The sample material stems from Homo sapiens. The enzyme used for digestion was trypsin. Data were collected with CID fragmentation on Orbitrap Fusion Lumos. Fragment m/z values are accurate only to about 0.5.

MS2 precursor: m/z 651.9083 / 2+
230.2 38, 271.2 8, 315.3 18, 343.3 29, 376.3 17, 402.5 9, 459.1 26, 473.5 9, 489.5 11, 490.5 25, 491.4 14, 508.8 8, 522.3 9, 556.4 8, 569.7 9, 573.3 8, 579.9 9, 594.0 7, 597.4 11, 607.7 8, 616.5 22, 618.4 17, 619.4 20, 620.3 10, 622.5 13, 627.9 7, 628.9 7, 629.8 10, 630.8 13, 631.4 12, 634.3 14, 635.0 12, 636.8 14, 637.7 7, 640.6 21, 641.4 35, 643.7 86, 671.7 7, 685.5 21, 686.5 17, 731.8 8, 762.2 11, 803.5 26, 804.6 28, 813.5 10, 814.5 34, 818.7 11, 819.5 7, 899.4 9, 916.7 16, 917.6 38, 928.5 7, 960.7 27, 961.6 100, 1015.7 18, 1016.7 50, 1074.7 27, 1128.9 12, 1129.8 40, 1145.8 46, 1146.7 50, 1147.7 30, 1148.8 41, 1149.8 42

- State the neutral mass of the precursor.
  Result 1301.802 Da; calc: (m/z − 1.00728) × 2.

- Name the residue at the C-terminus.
  Arginine (R).

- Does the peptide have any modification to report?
  Yes, the peptide bears a TMT 6/10/11-plex tag on the N-terminus.

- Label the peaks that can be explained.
  685.5 y6 | 813.5 y7 +Q | 960.7 y8 +F | 490.5 b2 +(tmt)-LF | 618.4 b3 +Q | 803.5 b5 +GQ | 916.7 b6 +L | 1015.7 b7 +V | 1128.9 b8 +L | 271.2 y2-NH3 | 343.3 b1 or y6++

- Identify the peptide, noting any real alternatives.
  (tmt)-LFQGQLVLR
Estimated probability: 99%

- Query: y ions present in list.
  y6, y7 and y8.